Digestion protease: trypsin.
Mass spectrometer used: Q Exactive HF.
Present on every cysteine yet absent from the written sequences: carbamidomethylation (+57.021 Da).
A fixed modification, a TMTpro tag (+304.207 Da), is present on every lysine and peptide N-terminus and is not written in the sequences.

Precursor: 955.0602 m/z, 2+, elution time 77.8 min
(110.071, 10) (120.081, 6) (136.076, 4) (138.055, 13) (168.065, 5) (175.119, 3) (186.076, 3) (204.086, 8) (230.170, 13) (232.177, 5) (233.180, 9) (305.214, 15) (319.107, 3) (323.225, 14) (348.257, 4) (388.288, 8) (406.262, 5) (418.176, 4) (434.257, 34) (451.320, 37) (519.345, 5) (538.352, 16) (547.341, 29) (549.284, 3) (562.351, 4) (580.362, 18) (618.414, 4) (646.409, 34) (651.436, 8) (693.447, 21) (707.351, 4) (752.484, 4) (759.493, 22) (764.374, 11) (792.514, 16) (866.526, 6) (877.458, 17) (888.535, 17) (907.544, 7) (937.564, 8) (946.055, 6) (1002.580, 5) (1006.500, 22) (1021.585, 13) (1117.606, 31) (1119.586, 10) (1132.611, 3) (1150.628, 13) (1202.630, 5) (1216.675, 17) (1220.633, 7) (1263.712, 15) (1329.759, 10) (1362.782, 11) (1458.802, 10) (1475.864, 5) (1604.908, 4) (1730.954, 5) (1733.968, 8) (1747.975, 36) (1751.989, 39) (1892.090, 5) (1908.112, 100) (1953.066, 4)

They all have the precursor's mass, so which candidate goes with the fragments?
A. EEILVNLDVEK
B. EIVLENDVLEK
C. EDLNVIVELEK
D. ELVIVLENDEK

The answer is EIVLENDVLEK, option B. In terms of matched b and y ions, the counts are 10 for A, 20 for B, 9 for C and 12 for D.

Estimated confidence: almost certain
Fragment ions: 451.320 [y1+], 580.362 [y2+], 693.447 [y3+], 792.514 [y4+], 907.544 [y5+], 1021.585 [y6+], 1150.628 [y7+], 1263.712 [y8+], 1362.782 [y9+], 1475.864 [y10+], 434.257 [b1+], 547.341 [b2+], 646.409 [b3+], 759.493 [b4+], 888.535 [b5+], 1002.580 [b6+], 1117.606 [b7+], 1216.675 [b8+], 1329.759 [b9+], 1458.802 [b10+], 562.351 [y2-H2O+], 1132.611 [y7-H2O+], 406.262 [a1+], 519.345 [a2+], 618.414 [a3+], 946.055 [precursor-H2O++], 305.214 [intact tag]